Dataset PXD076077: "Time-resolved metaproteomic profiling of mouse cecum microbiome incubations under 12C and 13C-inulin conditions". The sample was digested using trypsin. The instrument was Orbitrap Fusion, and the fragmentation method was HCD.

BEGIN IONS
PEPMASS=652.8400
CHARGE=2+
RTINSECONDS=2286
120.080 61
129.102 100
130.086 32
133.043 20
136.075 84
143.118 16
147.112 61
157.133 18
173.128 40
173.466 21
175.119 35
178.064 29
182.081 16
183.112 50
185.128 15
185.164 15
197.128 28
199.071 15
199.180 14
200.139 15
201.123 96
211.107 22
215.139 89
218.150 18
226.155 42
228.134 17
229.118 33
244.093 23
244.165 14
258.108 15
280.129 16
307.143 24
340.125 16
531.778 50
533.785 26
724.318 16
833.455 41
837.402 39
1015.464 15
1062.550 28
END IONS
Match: ELPKLDDEFAK, probability 99%
Modified residues: none | Calculated monoisotopic mass: 1303.6660 Da
Peak assignments:
m/z 120.080: Imm-F
m/z 129.102: y1-H2O
m/z 130.086: y1-NH3
m/z 147.112: y1
m/z 200.139: y2-H2O
m/z 201.123: y2-NH3
m/z 215.139: a2
m/z 218.150: y2
m/z 531.778: y9 2+
m/z 724.318: y6
m/z 837.402: y7
m/z 1062.550: y9